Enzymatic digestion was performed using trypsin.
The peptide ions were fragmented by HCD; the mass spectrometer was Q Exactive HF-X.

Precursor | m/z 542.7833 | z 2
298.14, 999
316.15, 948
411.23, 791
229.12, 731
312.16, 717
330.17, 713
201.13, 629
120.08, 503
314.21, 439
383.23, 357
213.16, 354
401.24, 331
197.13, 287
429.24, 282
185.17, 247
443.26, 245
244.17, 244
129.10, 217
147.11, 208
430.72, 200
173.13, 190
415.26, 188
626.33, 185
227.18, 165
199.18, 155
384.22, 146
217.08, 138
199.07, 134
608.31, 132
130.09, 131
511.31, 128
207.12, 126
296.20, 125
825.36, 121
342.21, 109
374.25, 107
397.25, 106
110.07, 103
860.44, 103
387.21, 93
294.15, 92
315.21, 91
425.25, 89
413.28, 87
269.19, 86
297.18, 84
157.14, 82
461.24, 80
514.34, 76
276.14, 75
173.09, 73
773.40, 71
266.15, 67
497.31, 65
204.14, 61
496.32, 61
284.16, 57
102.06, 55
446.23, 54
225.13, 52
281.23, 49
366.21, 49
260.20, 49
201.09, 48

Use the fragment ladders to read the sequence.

Precursor m/z 542.7833, charge 2+, neutral mass 1083.552 Da.

Beginning at water plus a proton (19.018), read the y ions from the C-terminus:
y1 147.11: +128.09 = K
y2 260.20: +113.09 = L/I
y3 374.25: +114.05 = N
y4 511.31: +137.06 = H
y5 626.33: +115.02 = D
y6 773.40: +147.07 = F
y7 860.44: +87.04 = S
Remainder from the last y ion to MH+: 224.12 = an unresolved gap

Start at 1.007 (a proton) and follow the b series from the N-terminus:
b 225.13: +224.12 = an unresolved gap
b 312.16: +87.03 = S
b 825.36: +513.20 = an unresolved gap
Going from the last b ion to the whole peptide (MH+ minus water): 241.19 = a gap that could be K + L/I

These singly charged ions give only part of the sequence: <224.12>SFDHNLK. Any L could be I.

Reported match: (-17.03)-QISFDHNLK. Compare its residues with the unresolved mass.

(-17.03)-QI accounts for the 224.12 gap (calc. 224.116).
Its calculated mass is 1083.535 Da, and the precursor gives 1083.552.

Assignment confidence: 99%
What each peak is:
Imm-H	110.07
Imm-F	120.08
y1-H2O	129.10
y1-NH3	130.09
y1	147.11
a2	197.13
b2-H2O	207.12
b2	225.13
y2	260.20
a3	284.16
b3-H2O	294.15
b3	312.16
y3	374.25
y6²⁺	387.21
y7²⁺	430.72
y4	511.31
y5	626.33
y6	773.40
b7	825.36
y7	860.44